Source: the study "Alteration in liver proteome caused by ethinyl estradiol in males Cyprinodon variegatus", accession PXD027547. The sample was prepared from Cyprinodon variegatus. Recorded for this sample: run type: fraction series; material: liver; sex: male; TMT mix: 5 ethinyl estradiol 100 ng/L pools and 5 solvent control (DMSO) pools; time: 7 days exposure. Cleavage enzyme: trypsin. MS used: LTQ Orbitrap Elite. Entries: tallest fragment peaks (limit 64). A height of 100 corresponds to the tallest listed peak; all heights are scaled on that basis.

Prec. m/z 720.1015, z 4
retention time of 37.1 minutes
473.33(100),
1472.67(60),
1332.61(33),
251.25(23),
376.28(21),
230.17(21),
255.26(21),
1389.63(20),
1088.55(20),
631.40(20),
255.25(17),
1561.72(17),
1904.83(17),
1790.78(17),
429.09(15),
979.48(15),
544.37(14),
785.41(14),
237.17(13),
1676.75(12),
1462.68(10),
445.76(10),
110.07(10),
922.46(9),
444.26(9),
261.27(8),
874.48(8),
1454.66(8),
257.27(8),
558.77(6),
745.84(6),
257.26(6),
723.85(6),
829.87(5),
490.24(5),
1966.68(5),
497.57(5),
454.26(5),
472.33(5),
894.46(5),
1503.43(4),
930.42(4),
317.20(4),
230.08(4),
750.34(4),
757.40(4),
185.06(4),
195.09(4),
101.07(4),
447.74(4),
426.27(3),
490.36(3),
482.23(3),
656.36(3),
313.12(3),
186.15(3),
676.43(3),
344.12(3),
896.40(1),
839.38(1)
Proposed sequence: [TMT6plex]-SHTTEHGHTDGTAN[Deamidated]NNVDQSAPK[TMT6plex] (uncertain); else [TMT6plex]-SHTTEHGHTDGTANNN[Deamidated]VDQSAPK[TMT6plex] (outside chance); else [TMT6plex]-SHTTEHGHTDGTANN[Deamidated]NVDQSAPK[TMT6plex] (outside chance)
Peak annotations, assuming the first:
- immonium Q, 101.07
- immonium H, 110.07
- internal HG, 195.09
- internal N[Deamidated]N, 230.08
- cleaved tag, 230.17
- y2++, 237.17
- b1, 317.20
- internal N[Deamidated]NN, 344.12
- y1, 376.28
- a2, 426.27
- b2, 454.26
- y2, 473.33
- b7++, 490.24
- b12+++, 497.57
- y3, 544.37
- b8++, 558.77
- y4, 631.40
- b4, 656.36
- b12++, 745.84
- a5, 757.40
- b5, 785.41
- b14-H2O++, 829.87
- y6, 874.48
- a6, 894.46
- b6, 922.46
- b7, 979.48
- b10, 1332.61
- b11, 1389.63
- b12-H2O, 1472.67
- b13, 1561.72
- b14, 1676.75
- b15, 1790.78
- b16, 1904.83